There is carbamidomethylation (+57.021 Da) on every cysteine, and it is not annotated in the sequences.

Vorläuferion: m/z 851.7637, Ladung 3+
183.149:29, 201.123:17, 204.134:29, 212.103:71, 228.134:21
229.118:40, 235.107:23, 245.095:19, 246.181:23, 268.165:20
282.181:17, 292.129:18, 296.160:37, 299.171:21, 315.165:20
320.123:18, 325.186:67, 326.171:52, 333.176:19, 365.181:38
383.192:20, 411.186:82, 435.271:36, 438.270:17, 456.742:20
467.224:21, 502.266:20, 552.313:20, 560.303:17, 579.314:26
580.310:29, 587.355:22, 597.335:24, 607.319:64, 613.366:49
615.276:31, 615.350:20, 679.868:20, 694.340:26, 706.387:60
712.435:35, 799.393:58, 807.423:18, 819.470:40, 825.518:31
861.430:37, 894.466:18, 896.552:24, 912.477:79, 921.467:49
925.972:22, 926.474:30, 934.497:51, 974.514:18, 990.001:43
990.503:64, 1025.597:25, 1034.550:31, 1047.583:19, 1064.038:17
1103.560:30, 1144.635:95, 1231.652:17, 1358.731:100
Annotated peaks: y2 (204.134); y3 (333.176); y5 (560.303); y8 (861.430); y9 (974.514); y10 (1103.560); y11 (1231.652); y16++ (925.972); y18++ (990.001); y3-H2O (315.165); y11-H2O++ (607.319); b3-NH3 (296.160); b4-NH3 (411.186); b6-NH3 (615.276); int GAY (292.129); int DFG (320.123); y16++ 13C (926.474); y18++ 13C (990.503)
Best candidate: QALDFGAYIDDLKEISDVNLEGK
Confidence: 90%
Elemental formula: C113H177N27O40
Calculated monoisotopic mass: 2552.2646 Da
Backbone bonds with an ion: 9 of 22
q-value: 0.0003
Organism: Acetivibrio thermocellus
Neutral mass: 2552.269 Da
Stretches of unproven order: Q1-F5, G6-A7, Y8-L12, S16-V18, N19-L20, G22-K23
Likely interfering peptide: ITIEGEEEQVSQALEAIVPLVER, charge 3, m/z 851.46; its peaks: y5 (613.366); y6 (712.435); y7 (825.518); y8 (896.552); y9 (1025.597)

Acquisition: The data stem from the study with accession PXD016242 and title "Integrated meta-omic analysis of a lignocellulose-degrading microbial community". Sample conditions: organism: SEM1b microbial consortium (Ruminiclostridium thermocellum, Coprothermobacter proteolyticus, Methanothermobacter thermautotrophicus and others); material: cells from culture; medium: spruce cellulose medium; time: 18 h. Digestion protease: trypsin. Mass spectrometer: Q Exactive. Fragmentation method: HCD.